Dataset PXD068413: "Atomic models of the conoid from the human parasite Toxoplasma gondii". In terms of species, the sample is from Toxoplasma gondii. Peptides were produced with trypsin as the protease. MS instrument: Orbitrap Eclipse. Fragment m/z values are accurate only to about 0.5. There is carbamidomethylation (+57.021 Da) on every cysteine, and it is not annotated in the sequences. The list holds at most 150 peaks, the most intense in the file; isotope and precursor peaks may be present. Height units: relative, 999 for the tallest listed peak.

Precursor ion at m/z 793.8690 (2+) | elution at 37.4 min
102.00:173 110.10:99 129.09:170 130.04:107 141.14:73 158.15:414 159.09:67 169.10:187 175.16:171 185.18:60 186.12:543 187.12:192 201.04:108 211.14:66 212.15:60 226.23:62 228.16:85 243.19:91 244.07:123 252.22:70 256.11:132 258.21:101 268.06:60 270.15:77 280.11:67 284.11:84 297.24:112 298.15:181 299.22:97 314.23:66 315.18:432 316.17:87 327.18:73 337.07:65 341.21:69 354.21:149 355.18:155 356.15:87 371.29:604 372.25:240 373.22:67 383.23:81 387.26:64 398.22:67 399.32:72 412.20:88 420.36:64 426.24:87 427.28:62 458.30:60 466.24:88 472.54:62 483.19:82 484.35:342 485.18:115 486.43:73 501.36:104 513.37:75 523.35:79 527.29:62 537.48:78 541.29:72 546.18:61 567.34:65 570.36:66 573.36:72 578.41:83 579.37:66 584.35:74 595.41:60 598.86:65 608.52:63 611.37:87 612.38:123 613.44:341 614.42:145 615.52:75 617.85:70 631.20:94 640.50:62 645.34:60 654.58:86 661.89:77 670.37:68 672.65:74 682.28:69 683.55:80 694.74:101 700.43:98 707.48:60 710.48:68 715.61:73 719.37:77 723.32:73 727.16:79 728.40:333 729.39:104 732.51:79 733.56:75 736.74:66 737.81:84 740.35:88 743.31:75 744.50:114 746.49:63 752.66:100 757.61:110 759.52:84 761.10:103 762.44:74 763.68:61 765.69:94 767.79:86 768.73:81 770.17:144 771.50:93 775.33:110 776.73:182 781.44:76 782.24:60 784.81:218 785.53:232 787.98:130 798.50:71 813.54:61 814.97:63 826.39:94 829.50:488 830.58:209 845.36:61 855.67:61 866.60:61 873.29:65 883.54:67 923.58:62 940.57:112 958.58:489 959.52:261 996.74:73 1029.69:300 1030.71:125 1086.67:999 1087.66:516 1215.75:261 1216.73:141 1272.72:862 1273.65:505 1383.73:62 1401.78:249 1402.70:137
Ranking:
* NAEGEGAETDELPVR (prob. 99%)
Chemical formula: C64H103N19O28
Calculated monoisotopic mass: 1585.7220 Da
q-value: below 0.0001
Protein: Sel1 repeat-containing protein (TGME49_254490, S8F782)
Organism: Toxoplasma gondii
Measured neutral mass: 1585.723 Da
Order not shown by the fragments: N1-A2, P13-V14
Annotated peaks:
  158.15 a_2
  169.10 b_2-NH3
  175.16 y_1
  186.12 b_2
  297.24 b_3-H2O
  298.15 b_3-NH3
  315.18 b_3
  354.21 b_4-H2O
  355.18 b_4-NH3
  371.29 y_3
  372.25 b_4
  373.22 b_4 13C
  483.19 b_5-H2O
  484.35 y_4
  485.18 y_4 13C
  501.36 b_5
  541.29 b_6-NH3
  595.41 y_5-H2O
  611.37 b_7-H2O
  612.38 b_7-NH3
  613.44 y_5
  614.42 y_5 13C
  710.48 y_6-H2O
  728.40 y_6
  729.39 y_6 13C
  740.35 b_8-H2O
  784.81 p-H2O++
  829.50 y_7
  830.58 y_7 13C
  940.57 y_8-H2O
  958.58 y_8
  959.52 y_8 13C
  1029.69 y_9
  1030.71 y_9 13C
  1086.67 y_10
  1087.66 y_10 13C
  1215.75 y_11
  1216.73 y_11 13C
  1272.72 y_12
  1273.65 y_12 13C
  1383.73 y_13-H2O
  1401.78 y_13
  1402.70 y_13 13C